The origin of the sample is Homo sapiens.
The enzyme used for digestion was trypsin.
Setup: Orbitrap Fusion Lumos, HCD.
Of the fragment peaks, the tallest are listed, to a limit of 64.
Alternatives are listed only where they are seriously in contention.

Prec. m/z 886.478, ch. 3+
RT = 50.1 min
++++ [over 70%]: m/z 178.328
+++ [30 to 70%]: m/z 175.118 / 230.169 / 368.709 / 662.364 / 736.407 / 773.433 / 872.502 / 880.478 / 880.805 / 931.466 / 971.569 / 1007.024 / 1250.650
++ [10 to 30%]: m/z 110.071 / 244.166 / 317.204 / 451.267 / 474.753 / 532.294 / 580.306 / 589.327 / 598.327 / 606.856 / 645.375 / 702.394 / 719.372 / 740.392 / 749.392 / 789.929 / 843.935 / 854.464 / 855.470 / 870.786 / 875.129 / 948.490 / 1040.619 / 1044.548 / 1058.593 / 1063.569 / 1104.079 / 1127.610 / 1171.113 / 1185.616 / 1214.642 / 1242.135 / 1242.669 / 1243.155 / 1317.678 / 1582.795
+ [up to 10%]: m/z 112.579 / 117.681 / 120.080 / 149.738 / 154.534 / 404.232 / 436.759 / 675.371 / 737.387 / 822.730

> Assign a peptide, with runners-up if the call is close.
(tmt)-SSQIGAVVSHQSSVIPDREYLR (confidence 99%)

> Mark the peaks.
{"H immonium": 110.07, "y1": 175.12, "intact tag": 230.17, "b1": 317.20, "y5++": 368.71, "b2": 404.23, "y3": 451.27, "y7++": 474.75, "b3": 532.29, "y4": 580.31, "b10-H2O++": 589.33, "b10++": 598.33, "b4": 645.38, "b11++": 662.36, "b5": 702.39, "y5-NH3": 719.37, "y5": 736.41, "b13-H2O++": 740.39, "b13++": 749.39, "b6": 773.43, "b14-H2O++": 789.93, "y14++": 843.94, "b15++": 855.47, "b7": 872.50, "p-H2O+++": 880.48, "p-NH3+++": 880.81, "y7-NH3": 931.47, "y7": 948.49, "b8": 971.57, "y18++": 1007.02, "y8-NH3": 1044.55, "b9": 1058.59, "y19++": 1063.57, "b19++": 1104.08, "y20++": 1127.61, "y21++": 1171.11, "b20++": 1185.62, "y11-NH3": 1317.68, "y13-NH3": 1582.80}

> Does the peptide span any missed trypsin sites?
1; cleavage was missed after R18.

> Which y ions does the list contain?
y1, y3, y4, y5, y7, y14, y18, y19, y20 and y21.